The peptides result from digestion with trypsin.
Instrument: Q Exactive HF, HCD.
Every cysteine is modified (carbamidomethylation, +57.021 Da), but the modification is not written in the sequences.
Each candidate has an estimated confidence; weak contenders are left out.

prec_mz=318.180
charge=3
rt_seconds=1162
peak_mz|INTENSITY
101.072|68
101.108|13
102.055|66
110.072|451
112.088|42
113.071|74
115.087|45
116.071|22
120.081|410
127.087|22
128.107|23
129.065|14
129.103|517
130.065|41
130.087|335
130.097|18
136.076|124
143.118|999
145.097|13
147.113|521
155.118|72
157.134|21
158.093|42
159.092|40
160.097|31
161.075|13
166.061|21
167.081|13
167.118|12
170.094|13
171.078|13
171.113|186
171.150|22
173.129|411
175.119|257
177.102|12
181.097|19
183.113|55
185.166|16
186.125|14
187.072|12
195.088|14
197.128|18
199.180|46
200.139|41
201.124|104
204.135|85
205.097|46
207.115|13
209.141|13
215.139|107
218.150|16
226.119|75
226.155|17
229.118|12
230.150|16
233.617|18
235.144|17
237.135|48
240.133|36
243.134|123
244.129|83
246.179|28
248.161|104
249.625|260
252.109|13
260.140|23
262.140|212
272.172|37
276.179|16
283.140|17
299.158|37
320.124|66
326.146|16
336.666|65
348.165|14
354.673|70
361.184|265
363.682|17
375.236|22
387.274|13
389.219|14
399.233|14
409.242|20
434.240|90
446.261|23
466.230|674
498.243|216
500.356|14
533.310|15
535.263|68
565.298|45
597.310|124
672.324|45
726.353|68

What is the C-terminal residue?
Arginine, i.e. R.

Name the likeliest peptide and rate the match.
1. ILEVHGER - 95%

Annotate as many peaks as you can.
{"102.055": "immonium E", "110.072": "immonium H", "112.088": "immonium R-NH3", "158.093": "y1-NH3", "175.119": "y1", "181.097": "y3++", "199.180": "a2", "249.625": "y4++", "299.158": "y5++", "354.673": "y6-H2O++", "361.184": "y3", "363.682": "y6++", "498.243": "y4", "597.310": "y5", "726.353": "y6"}

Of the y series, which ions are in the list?
y1, y3, y4, y5 and y6.

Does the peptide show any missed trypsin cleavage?
It has none.

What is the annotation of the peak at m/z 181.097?
The annotation at m/z 181.097 is y3++, which stands for the last 3 residues (GER), charge 2+.